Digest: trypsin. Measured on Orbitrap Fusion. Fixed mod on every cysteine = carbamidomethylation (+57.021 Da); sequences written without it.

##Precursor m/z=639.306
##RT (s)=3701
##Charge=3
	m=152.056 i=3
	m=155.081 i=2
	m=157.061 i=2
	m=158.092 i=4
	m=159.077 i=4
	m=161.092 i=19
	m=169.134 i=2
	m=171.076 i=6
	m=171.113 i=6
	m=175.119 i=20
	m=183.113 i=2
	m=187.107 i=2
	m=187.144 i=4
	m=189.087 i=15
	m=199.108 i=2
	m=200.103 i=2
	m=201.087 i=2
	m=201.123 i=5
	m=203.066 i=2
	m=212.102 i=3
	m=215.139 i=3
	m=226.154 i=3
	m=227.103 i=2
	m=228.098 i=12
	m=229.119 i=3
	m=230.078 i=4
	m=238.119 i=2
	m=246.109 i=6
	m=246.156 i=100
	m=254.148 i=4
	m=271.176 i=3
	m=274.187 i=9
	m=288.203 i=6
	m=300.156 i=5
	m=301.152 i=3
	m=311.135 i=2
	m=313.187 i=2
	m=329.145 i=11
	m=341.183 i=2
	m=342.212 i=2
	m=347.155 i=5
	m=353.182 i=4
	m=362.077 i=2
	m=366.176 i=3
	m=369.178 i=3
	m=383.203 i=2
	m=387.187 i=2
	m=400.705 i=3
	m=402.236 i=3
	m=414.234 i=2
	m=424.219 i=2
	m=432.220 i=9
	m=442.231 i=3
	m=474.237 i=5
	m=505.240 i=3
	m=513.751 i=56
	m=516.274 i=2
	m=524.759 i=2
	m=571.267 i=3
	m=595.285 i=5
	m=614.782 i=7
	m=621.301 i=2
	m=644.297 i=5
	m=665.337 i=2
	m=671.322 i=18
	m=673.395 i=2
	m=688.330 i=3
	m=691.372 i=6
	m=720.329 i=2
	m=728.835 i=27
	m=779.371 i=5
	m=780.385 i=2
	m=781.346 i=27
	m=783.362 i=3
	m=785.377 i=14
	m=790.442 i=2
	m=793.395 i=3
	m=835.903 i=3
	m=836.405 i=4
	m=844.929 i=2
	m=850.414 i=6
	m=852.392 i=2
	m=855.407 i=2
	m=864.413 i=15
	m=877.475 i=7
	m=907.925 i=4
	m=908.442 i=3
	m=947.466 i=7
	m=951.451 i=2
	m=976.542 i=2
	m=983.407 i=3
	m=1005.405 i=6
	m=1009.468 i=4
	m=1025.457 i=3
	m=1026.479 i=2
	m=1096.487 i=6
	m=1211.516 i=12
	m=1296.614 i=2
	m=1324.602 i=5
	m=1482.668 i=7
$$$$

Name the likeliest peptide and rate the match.
TSGTIDLSDPERPDADAR
Probability correct: 99%

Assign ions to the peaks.
ion	m/z
y1	175.119
y2	246.156
y4	432.220
y6	644.297
y7^2	400.705
y9^2	513.751
y10^2	571.267
y11^2	614.782
y12^2	671.322
y13^2	728.835
y14^2	785.377
y15^2	835.903
y16^2	864.413
y17^2	907.925
b2	189.087
b3	246.109
b4	347.155
y1-17	158.092
y9-17	1009.468
y9-17^2	505.240
y11-17	1211.516
y12-17	1324.602
y13-17^2	720.329
y16-18^2	855.407
b2-18	171.076
b3-18	228.098
b4-18	329.145
b5-18	442.231
a2	161.092
internal GT	159.077
internal LS-18	183.113
internal TI-28	187.144
internal PE-28	199.108
internal LS	201.123
internal SD	203.066
internal TI	215.139
internal PE	227.103
internal ID	229.119
internal PER	383.203
internal GTID	387.187
internal PERPD	595.285
y15^2 iso1	836.405